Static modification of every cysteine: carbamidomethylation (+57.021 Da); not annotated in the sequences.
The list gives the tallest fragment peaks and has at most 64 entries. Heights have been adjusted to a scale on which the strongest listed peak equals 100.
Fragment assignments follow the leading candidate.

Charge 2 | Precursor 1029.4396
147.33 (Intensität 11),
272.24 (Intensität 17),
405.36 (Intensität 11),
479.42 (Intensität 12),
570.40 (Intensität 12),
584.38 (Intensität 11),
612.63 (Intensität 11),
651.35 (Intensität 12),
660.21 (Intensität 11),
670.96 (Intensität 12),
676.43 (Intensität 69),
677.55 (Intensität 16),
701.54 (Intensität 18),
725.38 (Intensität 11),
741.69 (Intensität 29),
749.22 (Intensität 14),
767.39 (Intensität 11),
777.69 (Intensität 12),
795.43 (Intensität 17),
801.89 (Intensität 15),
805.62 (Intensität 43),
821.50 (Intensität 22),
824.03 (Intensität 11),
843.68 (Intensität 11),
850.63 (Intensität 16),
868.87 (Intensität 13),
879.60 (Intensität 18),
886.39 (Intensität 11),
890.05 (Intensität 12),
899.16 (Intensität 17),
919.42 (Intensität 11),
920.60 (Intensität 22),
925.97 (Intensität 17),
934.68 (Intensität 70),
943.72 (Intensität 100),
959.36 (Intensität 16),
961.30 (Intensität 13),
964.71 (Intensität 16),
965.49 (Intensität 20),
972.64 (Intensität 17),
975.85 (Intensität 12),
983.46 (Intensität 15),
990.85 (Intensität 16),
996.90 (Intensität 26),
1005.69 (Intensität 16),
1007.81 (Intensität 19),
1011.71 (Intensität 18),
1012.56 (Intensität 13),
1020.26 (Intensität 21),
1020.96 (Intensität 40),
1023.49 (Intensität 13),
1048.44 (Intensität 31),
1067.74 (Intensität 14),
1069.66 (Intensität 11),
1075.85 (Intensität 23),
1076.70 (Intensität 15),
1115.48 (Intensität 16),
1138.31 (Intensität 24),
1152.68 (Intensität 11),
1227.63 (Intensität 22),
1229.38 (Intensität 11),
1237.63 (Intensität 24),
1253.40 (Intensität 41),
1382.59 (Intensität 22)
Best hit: unassigned
Neutral mass: 2056.865 Da

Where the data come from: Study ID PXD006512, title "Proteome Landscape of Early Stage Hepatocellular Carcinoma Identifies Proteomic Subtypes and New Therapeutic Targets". Sample origin: Homo sapiens. Protease used: trypsin. How were the spectra acquired? On Orbitrap Fusion, using HCD. Fragment masses are of low resolution, good to about 0.5 m/z.